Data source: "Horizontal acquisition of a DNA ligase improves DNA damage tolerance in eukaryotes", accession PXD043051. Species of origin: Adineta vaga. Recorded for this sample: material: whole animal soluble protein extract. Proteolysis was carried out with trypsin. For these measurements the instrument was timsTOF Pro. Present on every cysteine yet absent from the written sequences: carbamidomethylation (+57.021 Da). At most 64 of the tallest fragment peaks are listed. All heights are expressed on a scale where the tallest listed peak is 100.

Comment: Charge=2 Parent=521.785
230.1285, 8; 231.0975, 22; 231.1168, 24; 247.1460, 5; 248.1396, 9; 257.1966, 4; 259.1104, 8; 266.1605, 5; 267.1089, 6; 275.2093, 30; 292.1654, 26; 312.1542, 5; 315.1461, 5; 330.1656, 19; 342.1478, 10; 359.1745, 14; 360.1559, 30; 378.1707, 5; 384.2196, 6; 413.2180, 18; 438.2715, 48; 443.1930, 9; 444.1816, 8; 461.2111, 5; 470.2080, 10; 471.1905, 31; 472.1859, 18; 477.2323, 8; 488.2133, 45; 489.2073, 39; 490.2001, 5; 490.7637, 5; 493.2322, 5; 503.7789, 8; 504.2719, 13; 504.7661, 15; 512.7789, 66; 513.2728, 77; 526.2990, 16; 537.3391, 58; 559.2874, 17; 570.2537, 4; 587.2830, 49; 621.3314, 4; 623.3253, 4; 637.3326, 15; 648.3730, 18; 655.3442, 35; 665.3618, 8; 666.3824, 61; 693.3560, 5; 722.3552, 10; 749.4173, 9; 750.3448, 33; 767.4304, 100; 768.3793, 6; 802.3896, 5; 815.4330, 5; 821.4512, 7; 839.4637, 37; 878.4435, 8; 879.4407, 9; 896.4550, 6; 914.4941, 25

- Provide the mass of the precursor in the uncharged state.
  Evaluating 2 × (m/z − 1.00728) gives 1041.555 Da.

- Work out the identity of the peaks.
  275.2093	y2
438.2715	y3
537.3391	y4
666.3824	y5
767.4304	y6
384.2196	y6(2+)
914.4941	y7
896.4550	b7
257.1966	y2-18
648.3730	y5-18
749.4173	y6-18
259.1104	b2-17
359.1745	b3-18
360.1559	b3-17
488.2133	b4-18
587.2830	b5-18
750.3448	b6-18
878.4435	b7-18
248.1396	a2
512.7789	parent-18(2+)
513.2728	parent-17(2+)
231.0975	TE internal
292.1654	YK internal
312.1542	TEV-18 internal
330.1656	TEV internal
477.2323	FTEV internal
493.2322	TEVY internal
879.4407	b7-18+i

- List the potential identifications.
  QFTEVYKK (0.99)